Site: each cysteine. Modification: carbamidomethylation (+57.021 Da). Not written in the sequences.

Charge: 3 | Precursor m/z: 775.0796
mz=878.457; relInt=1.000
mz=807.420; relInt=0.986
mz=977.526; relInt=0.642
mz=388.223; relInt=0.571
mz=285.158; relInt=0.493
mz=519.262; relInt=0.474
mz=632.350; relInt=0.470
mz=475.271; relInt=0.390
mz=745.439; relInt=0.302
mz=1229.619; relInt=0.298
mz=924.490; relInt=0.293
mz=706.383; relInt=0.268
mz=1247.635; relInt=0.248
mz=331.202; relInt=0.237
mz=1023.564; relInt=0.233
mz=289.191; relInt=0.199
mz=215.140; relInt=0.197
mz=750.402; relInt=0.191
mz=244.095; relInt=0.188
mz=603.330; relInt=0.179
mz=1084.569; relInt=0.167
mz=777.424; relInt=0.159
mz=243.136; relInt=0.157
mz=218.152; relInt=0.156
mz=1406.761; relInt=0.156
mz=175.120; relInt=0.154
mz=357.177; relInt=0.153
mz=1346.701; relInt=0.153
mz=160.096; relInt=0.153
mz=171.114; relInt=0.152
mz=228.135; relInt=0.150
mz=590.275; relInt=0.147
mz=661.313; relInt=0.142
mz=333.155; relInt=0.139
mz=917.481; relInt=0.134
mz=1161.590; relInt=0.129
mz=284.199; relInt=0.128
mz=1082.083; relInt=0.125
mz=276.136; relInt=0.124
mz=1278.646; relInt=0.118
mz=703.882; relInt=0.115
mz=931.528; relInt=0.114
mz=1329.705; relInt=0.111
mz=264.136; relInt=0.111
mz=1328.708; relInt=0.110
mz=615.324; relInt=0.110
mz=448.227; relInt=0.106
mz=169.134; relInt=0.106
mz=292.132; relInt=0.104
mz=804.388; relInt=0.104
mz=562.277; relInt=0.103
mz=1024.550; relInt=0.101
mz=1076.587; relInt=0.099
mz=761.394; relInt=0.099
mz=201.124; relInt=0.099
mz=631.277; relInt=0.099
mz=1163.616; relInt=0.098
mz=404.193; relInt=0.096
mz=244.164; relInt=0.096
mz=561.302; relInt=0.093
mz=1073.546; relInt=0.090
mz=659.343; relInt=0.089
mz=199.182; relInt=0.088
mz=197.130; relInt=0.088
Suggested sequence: GVQYLNEIKDSVVAGFQWAAK
Reliability: 99%
Explained intensity: 64%
Backbone bonds with an ion: 16 of 20
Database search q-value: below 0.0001
Measured neutral mass: 2322.217 Da
Order not fixed by the main ion series: G1-Q3, N6-E7, A20-K21
Fragment matches: y2 at 218.152; y3 at 289.191; y4 at 475.271; y5 at 603.330; y6 at 750.402; y7 at 807.420; y8 at 878.457; y9 at 977.526; y10 at 1076.587; y11 at 1163.616; y12 at 1278.646; y13 at 1406.761; y13++ at 703.882; b3 at 285.158; b4 at 448.227; b5 at 561.302; b7 at 804.388; b8 at 917.481; b11 at 1247.635; b12 at 1346.701; y2-NH3 at 201.124; b11-H2O at 1229.619; b11-H2O++ at 615.324; b12-H2O at 1328.708; internal-VA at 171.114; internal-EI-CO at 215.140; internal-VQ at 228.135; internal-EI at 243.136; internal-NE at 244.095; internal-QY-CO at 264.136; internal-FQ at 276.136; internal-QY at 292.132; internal-GFQ at 333.155; internal-LNE at 357.177; internal-AGFQ at 404.193; internal-QYLN at 519.262; b12-H2O isotope at 1329.705

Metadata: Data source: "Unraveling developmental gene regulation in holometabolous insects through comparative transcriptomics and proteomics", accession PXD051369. The sample derives from Bombyx mori. Sample conditions: material: whole animal; time: egg, freshly laid (white); stage: egg. The sample was digested using trypsin. Fragment spectra were generated by HCD and measured on Orbitrap Exploris 480.